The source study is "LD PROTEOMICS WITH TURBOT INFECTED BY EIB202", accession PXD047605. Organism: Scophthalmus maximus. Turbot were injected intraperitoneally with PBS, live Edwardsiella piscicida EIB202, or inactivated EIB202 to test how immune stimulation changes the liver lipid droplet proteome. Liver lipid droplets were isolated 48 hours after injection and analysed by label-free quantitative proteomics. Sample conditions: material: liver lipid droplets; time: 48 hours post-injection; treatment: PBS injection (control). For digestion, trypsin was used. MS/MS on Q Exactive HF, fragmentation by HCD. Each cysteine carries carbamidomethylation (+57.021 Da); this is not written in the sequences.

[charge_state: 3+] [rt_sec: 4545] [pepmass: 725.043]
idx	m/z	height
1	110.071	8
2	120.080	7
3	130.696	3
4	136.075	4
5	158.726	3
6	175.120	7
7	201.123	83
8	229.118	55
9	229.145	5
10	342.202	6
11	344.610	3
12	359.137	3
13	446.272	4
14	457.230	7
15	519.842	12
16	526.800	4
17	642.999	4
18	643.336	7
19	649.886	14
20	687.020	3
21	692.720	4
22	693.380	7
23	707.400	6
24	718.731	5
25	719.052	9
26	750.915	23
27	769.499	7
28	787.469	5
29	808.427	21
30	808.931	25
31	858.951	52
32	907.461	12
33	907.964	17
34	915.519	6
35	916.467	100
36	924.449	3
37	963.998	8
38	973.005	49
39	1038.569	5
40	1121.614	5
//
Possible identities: {"DLLDTDSDMELRPLTGLLR": "near certain"}
Chemical formula: C92H157N25O33S
Theoretical neutral mass: 2172.1096 Da
Explained intensity: 83%
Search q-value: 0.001
Neutral mass: 2172.107 Da
Specificity: one end was not made by the enzyme
Residues whose order the peaks leave open: D1-L2, M9-E10, L11-R12, P13-L18
Peak annotations: 175.120 [y1], 769.499 [y7], 519.842 [y9++], 649.886 [y11++], 707.400 [y12++], 750.915 [y13++], 808.427 [y14++], 858.951 [y15++], 916.467 [y16++], 973.005 [y17++], 229.118 [b2], 342.202 [b3], 457.230 [b4], 907.461 [y16-H2O++], 963.998 [y17-H2O++], 201.123 [a2], 808.931 [y14++ isotope], 907.964 [y16-H2O++ isotope]